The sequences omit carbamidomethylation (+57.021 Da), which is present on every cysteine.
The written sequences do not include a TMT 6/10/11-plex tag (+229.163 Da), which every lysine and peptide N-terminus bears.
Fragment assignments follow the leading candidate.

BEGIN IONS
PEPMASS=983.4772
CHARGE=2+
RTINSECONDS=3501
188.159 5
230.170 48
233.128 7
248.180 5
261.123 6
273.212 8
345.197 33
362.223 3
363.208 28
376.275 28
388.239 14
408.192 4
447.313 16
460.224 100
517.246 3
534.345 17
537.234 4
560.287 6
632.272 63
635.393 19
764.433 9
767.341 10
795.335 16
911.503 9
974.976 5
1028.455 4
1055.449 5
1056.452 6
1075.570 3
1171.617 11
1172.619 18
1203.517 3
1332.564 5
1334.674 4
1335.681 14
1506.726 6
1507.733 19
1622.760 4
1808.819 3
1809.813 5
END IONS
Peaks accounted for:
376.28: y1 +K
447.31: y2 +A
534.35: y3 +S
635.39: y4 +T
764.43: y5 +E
911.50: y6 +F
1171.62: y8 +PY
1334.67: y9 +Y
1506.73: y11 +GD
345.20: b1 +D
460.22: b2 +N(deam)
517.25: b3 +G
632.27: b4 +D
795.34: b5 +Y
1055.45: b7 +PY
767.34: a5
233.13: int. YP-CO
261.12: int. YP
408.19: int. PYF
537.23: int. PYFE
230.17: cleaved tag
1056.45: b7 M+1
Possible sequences:
1) DN(deam)GDYPYFETSAK (prob. 0.99)
Modifications: deamidation on N2
Elemental formula: C83[13C]8H130N16[15N]2O30
Mass error: -0.6 ppm
Bonds covered: 11 of 12
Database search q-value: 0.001
Measured neutral mass: 1964.940 Da
Residues whose order the peaks leave open: P6-Y7

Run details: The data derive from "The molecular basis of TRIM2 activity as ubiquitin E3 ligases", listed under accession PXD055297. Species listed for the study: Homo sapiens and Mus musculus. The peptides result from digestion with trypsin. The peptide ions were fragmented by HCD.